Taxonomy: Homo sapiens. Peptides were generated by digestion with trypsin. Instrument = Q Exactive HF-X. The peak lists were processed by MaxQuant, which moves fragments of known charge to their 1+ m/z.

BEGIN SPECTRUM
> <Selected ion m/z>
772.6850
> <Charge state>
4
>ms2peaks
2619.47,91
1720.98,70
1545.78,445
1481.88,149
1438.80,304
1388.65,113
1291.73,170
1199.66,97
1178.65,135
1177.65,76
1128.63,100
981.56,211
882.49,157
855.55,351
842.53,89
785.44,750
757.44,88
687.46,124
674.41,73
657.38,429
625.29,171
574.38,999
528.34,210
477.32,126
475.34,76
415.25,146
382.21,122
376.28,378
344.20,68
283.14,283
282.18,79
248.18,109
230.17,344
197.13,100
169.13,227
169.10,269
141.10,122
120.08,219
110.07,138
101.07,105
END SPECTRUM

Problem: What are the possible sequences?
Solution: [TMT6plex]-GQLEQPVFAPAPGQVQDIQPALPTK[TMT6plex], firm, 99%

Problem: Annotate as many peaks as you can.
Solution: 376.28 = y1, 477.32 = y2, 574.38 = y3, 687.46 = y4, 855.55 = y6, 1720.98 = y14, 415.25 = b2, 528.34 = b3, 657.38 = b4, 785.44 = b5, 882.49 = b6, 981.56 = b7, 1128.63 = b8, 1199.66 = b9, 757.44 = a5, 141.10 = int(AP-CO), 169.10 = int(AP), 169.13 = int(PV-CO), 197.13 = int(PV), 282.18 = int(PAL), 283.14 = int(PGQ), 344.20 = int(PVF), 382.21 = int(PGQV), 625.29 = int(PGQVQD), 101.07 = immonium Q, 120.08 = immonium F, 230.17 = tag ion

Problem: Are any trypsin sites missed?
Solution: None.